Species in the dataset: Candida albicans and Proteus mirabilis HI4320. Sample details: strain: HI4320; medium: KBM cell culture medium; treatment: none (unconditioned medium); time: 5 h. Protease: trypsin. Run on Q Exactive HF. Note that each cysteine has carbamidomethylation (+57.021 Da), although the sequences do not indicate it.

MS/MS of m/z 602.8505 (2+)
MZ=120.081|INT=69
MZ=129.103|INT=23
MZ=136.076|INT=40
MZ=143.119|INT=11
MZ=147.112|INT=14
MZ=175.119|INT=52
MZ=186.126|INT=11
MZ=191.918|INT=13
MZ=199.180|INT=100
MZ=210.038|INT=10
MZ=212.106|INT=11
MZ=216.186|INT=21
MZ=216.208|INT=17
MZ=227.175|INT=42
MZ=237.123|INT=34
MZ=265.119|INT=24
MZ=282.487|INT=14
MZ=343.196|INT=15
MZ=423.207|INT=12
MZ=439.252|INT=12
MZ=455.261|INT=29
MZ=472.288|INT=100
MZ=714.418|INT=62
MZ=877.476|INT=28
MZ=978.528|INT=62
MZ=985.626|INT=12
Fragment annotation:
175.119 y1 +R
472.288 y4 +PSL
714.418 y6 +LE
877.476 y7 +Y
978.528 y8 +T
227.175 b2 +LL
455.261 y4-NH3
199.180 a2
237.123 int TY-CO
265.119 int TY
136.076 imm. Y
Proposed peptide: LLTYLEPSLR
Chance of being right: 0.99
PTMs: none
Elemental formula: C56H93N13O16
Calculated monoisotopic mass: 1203.6863 Da
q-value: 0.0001
Protein: Magnesium transporter MgtE (PMI1580, B4EY94)
Protein positions: 151-160
Measured neutral mass: 1203.686 Da